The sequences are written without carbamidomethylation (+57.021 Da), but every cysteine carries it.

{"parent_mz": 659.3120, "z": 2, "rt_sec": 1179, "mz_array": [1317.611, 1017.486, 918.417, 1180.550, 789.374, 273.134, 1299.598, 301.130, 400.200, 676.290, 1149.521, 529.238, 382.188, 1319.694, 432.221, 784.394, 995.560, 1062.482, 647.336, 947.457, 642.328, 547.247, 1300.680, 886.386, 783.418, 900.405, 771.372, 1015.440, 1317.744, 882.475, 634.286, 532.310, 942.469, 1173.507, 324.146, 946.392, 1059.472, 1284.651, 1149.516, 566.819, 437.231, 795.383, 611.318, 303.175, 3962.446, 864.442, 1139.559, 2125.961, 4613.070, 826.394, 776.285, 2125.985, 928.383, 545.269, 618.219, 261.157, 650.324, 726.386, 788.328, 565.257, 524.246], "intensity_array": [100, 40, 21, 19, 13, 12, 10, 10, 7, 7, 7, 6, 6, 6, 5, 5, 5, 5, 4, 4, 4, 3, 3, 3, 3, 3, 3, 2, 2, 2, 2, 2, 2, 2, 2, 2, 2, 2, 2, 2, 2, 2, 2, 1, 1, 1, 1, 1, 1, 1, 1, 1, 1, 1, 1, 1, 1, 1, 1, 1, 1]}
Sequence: HYVELEDEQR 99%
Molecular formula: C56H84N16O21 | Bonds covered: 8 of 9
Explained peaks: y2+ at 303.175, y3+ at 432.221, y4+ at 547.247, y5+ at 676.290, y6+ at 789.374, y7+ at 918.417, y8+ at 1017.486, y9+ at 1180.550, b2+ at 301.130, b3+ at 400.200, b4+ at 529.238, b5+ at 642.328, b6+ at 771.372, b7+ at 886.386, b8+ at 1015.440, y7-H2O+ at 900.405, b3-H2O+ at 382.188, a2+ at 273.134, precursor+ at 1317.611
Probably mixed in: WHLVGHLQSNK, charge 2, m/z 659.86; its peaks: y2+ at 261.157, b2+ at 324.146, b3+ at 437.231, y6+ at 726.386, y8+ at 882.475, y9+ at 995.560

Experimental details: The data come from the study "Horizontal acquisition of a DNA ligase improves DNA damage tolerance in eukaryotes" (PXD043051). The biological material was derived from Adineta vaga. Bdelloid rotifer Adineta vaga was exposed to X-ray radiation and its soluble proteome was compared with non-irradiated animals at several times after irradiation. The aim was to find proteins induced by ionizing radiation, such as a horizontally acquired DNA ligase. Recorded for this sample: material: whole animal soluble protein extract. Proteins were proteolysed with trypsin. What were the spectra measured on? timsTOF Pro.